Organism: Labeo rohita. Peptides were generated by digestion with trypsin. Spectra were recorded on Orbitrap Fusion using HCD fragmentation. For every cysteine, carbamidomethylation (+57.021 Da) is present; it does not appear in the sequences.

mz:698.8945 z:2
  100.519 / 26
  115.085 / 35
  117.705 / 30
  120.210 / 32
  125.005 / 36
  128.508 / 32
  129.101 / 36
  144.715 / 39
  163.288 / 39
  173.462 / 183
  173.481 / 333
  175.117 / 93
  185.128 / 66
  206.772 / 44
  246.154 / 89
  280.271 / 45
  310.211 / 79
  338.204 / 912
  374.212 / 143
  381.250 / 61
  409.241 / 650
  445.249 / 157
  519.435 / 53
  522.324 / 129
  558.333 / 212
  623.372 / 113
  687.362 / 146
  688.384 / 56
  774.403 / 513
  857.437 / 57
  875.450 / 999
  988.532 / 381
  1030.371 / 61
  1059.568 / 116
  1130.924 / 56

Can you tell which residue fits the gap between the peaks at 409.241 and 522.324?
Subtraction gives 113.083, which matches the residue mass of leucine or isoleucine (L/I) (113.084).

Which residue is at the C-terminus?
Arginine (R).

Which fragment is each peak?
- 875.450: y8
- 338.204: b3
- 409.241: b4
- 774.403: y7
- 988.532: y9
- 558.333: y5
- 445.249: y4
- 374.212: y3
- 522.324: b5
- 1059.568: y10
- 623.372: b6
- 175.117: y1
- 246.154: y2
- 310.211: a3
- 185.128: int(LA)
- 381.250: a4
- 857.437: y8-18

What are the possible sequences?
{"[Gln->pyro-Glu]-QLLALTSELAQAR": 0.99}